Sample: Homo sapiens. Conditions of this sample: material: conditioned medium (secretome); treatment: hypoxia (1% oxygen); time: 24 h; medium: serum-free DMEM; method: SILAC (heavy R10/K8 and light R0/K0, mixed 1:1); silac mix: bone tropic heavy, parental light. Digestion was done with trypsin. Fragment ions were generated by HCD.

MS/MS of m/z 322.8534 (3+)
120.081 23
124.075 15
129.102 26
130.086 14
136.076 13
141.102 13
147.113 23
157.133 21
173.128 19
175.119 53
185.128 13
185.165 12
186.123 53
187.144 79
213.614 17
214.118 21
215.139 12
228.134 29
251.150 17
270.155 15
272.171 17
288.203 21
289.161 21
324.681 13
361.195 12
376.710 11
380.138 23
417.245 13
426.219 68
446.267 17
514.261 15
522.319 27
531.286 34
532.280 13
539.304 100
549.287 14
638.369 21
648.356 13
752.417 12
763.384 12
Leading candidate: TLNVLHNR
Reliability: firm
Modifications: none | Molecular formula: C41H71N15O12 | Share of listed intensity explained: 55% | Backbone bonds with an ion: 6 of 7 | Protein match: CMP-N-acetylneuraminate-poly-alpha-2,8-sialyltransferase (ST8SIA4, Q92187) | Location: 339-346 | Order taken from the database: T1-L2
Peak annotations:
  175.119 y(1)
  186.123 internal-NV-CO
  187.144 a(2)
  213.614 y(3) 2+
  214.118 internal-NV
  215.139 b(2)
  228.134 internal-LN
  251.150 internal-LH
  270.155 y(4) 2+
  289.161 y(2)
  376.710 y(6) 2+
  426.219 y(3)
  539.304 y(4)
  638.369 y(5)
  752.417 y(6)